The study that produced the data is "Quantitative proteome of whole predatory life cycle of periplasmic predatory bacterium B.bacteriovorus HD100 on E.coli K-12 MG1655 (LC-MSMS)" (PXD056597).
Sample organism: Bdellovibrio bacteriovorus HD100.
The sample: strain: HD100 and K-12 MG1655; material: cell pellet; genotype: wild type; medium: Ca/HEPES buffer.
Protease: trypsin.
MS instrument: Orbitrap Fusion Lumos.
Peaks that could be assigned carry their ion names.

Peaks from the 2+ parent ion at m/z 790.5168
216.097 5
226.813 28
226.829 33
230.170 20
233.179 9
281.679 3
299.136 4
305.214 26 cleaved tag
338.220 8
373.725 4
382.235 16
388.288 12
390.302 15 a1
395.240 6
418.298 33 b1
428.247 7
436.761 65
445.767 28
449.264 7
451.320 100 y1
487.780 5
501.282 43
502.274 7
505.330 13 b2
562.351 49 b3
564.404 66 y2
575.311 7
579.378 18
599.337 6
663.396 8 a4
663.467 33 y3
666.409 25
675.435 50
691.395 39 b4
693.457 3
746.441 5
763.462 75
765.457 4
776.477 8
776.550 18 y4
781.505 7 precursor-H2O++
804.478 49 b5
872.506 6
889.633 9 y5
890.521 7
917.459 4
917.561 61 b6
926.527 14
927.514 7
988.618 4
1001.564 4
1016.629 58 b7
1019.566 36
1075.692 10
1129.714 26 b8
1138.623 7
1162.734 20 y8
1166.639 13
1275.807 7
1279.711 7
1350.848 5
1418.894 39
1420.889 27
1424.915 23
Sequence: (tmtpro)-LSGELLVLK(tmtpro) - 0.65; or (tmtpro)-ISGELLVLK(tmtpro) - 0.35
Leucine and isoleucine cannot be told apart here.
Apparently also in the isolation window: (tmtpro)-GSLLNTEFLYYPSQK(tmtpro) (3+, m/z 790.11): b2 449.26, y2 579.38, y3 666.41, b4 675.44, y4 763.46, b6 890.52, y5 926.53, b7 1019.57, b8 1166.64, b9 1279.71